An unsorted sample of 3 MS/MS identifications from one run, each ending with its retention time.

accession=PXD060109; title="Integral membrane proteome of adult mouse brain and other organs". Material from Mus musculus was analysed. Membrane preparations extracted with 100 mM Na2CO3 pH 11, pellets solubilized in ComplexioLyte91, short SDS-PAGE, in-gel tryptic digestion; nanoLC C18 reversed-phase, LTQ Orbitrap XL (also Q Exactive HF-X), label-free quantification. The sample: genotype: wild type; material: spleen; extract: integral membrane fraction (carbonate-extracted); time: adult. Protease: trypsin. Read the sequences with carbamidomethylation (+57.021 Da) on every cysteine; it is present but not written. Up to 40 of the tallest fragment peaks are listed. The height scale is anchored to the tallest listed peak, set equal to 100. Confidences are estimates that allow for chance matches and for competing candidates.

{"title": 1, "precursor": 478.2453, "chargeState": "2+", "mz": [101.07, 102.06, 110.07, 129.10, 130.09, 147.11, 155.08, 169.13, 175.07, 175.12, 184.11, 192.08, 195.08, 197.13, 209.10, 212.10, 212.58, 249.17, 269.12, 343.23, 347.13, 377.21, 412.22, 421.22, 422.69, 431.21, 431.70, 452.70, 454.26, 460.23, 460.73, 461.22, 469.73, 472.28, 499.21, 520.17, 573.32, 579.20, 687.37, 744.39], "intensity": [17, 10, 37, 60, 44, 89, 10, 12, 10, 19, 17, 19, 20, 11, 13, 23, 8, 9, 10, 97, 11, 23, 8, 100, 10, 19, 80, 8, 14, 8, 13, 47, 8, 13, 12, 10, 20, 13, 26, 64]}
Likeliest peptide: NPGNTEPVK
Est. probability: 99%
Other contenders: n/a
What each peak is: imm E at 102.06; y1-H2O at 129.10; y1-NH3 at 130.09; y1 at 147.11; int. PG at 155.08; int. PV-CO at 169.13; a2 at 184.11; b2-NH3 at 195.08; int. PV at 197.13; b2 at 212.10; b3 at 269.12; y3 at 343.23; y8-H2O 2+ at 412.22; y8 2+ at 421.22; y4-H2O at 454.26; parent-NH3 2+ at 469.73; y4 at 472.28; int. PGNTE at 499.21; y5 at 573.32; y6 at 687.37; y7 at 744.39
RT: 21.4 min

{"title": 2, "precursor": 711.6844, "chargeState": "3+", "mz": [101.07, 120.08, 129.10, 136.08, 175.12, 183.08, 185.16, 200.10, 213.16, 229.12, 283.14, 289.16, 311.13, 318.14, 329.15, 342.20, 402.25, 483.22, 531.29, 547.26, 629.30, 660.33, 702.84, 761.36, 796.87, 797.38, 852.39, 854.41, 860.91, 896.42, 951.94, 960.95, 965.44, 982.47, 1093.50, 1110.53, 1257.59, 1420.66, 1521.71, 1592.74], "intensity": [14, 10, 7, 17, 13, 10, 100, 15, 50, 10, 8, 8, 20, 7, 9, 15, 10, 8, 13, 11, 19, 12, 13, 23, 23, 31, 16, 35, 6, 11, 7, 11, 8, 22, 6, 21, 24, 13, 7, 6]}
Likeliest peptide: LVEAQATYFQQGHEELNR
Est. probability: 99%
Other contenders: n/a
What each peak is: imm Q at 101.07; imm F at 120.08; imm Y at 136.08; y1 at 175.12; a2 at 185.16; int. AQ at 200.10; b2 at 213.16; int. VE at 229.12; y2 at 289.16; int. EAQ-H2O at 311.13; int. EAQ at 329.15; b3 at 342.20; y3 at 402.25; y8-NH3 2+ at 483.22; y4 at 531.29; y9-NH3 2+ at 547.26; y10 2+ at 629.30; y5 at 660.33; y12 2+ at 761.36; y13 2+ at 796.87; y13 2+ isotope at 797.38; y14-NH3 2+ at 852.39; y7 at 854.41; y14 2+ at 860.91; y15 2+ at 896.42; y16-H2O 2+ at 951.94; y16 2+ at 960.95; y8-NH3 at 965.44; y8 at 982.47; y9-NH3 at 1093.50; y9 at 1110.53; y10 at 1257.59; y11 at 1420.66; y12 at 1521.71; y13 at 1592.74
RT: 78.0 min

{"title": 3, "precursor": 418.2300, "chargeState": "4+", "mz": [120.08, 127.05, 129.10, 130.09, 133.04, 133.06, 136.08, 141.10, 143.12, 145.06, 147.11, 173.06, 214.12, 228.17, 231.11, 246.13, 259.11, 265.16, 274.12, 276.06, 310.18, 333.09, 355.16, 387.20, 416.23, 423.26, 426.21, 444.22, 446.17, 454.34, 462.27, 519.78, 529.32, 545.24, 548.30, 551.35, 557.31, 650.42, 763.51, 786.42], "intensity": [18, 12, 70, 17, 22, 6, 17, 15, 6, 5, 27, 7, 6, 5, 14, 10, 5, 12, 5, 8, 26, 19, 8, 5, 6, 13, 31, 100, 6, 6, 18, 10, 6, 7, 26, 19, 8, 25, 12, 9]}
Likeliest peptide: EFKGLGDCLVKIYK
Est. probability: 99%
Other contenders: n/a
What each peak is: imm F at 120.08; y1-H2O at 129.10; y1-NH3 at 130.09; imm C(cam) at 133.04; imm Y at 136.08; int. GD-CO at 145.06; y1 at 147.11; int. GD at 173.06; int. VK at 228.17; int. CL-CO at 246.13; b2-H2O at 259.11; int. CL at 274.12; int. DC at 276.06; y2 at 310.18; int. GDC at 333.09; b3-H2O at 387.20; y3 at 423.26; b4-H2O at 444.22; int. LGDC at 446.17; int. LVKI at 454.34; y7 2+ at 462.27; y8 2+ at 519.78; y9 2+ at 548.30; y4 at 551.35; b5-H2O at 557.31; y5 at 650.42; y6 at 763.51
RT: 97.7 min